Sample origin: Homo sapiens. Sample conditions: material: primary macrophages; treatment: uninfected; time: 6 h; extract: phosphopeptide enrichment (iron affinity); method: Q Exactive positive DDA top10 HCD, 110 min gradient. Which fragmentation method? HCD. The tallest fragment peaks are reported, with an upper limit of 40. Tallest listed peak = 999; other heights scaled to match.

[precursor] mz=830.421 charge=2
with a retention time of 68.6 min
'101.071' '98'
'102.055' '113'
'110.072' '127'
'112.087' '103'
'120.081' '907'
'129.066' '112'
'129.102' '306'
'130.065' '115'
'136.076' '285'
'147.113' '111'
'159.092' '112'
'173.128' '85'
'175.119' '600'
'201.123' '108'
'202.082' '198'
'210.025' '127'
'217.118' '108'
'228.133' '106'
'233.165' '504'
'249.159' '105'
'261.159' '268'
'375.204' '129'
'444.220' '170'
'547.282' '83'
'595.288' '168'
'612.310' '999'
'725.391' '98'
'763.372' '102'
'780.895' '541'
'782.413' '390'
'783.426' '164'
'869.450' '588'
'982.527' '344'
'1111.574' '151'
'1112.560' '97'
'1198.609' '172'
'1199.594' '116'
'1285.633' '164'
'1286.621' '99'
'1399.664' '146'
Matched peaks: [(175.119, "y1 +R"), (444.220, "y4 +GPD"), (612.310, "y6 +PA"), (725.391, "y7 +L"), (782.413, "y8 +G"), (869.450, "y9 +S"), (982.527, "y10 +L"), (1111.574, "y11 +E"), (1198.609, "y12 +S"), (1285.633, "y13 +S"), (1399.664, "y14 +N"), (261.159, "b2 +FL"), (375.204, "b3 +N"), (595.288, "y6-NH3"), (547.282, "y11-H2O 2+"), (1199.594, "b12-NH3"), (233.165, "a2"), (101.071, "internal-AG-CO"), (129.066, "internal-AG"), (173.128, "internal-LS-CO"), (201.123, "internal-LS"), (202.082, "internal-NS"), (228.133, "internal-LN"), (102.055, "imm. E"), (112.087, "imm. R-NH3"), (120.081, "imm. F")]
Top hit: FLNSSELSGLPAGPDR (0.99)
Modifications: none | Monoisotopic mass: 1658.8264 Da | Intensity explained: 74% | Bonds covered: 11 of 15 | From protein: Elongation factor Ts, mitochondrial (TSFM, P43897) | Protein positions: 163-178 | Species: Homo sapiens